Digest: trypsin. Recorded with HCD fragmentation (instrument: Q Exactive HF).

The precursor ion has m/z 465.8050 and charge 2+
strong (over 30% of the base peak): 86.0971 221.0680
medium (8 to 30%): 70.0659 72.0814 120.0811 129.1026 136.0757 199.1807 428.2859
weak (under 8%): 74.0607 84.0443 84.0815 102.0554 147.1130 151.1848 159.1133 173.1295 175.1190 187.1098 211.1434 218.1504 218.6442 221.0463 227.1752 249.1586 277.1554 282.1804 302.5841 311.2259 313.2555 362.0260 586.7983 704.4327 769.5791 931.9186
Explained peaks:
147.1130 → y1
218.1504 → y2
428.2859 → y4
704.4327 → y6
227.1752 → b2
129.1026 → y1-H2O
199.1807 → a2
211.1434 → internal IP
249.1586 → internal LY-CO
277.1554 → internal LY
282.1804 → internal PLA
70.0659 → immonium P
84.0815 → immonium K-NH3
86.0971 → immonium L/I
136.0757 → immonium Y
Likeliest peptide: LLYIPLAK
Estimated confidence: low, 60%
Neutral mass: 929.595 Da